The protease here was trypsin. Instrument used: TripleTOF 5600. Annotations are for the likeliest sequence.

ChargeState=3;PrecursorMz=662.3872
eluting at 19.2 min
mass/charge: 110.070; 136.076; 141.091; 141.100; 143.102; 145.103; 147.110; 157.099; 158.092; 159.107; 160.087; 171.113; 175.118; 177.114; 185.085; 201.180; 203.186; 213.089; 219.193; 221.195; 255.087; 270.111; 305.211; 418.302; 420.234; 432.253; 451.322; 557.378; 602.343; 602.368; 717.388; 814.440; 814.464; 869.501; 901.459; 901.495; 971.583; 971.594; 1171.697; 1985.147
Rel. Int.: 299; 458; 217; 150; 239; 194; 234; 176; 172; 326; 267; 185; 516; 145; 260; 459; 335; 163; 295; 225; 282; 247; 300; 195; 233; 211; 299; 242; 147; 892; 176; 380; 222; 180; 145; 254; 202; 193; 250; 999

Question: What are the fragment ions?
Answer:
m/z 158.09: y1-NH3
m/z 175.12: y1
m/z 305.21: whole tag
m/z 418.30: b1
m/z 432.25: y4
m/z 557.38: b2-NH3
m/z 602.37: y6
m/z 717.39: y7
m/z 814.44: y8
m/z 901.46: y9
m/z 971.59: b7
m/z 1171.70: b9
m/z 1985.15: p

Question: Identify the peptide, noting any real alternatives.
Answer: (+304.21)-IRPVGSGLSPN(+0.98)GIGLSR - very strong, 99%

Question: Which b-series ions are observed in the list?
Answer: b1, b7 and b9.

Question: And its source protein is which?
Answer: FAD-binding PCMH-type domain-containing protein (Ahy_A02g007784, A0A445EDF0), residues 141 to 157; the same sequence is also encoded elsewhere (other genes: 1).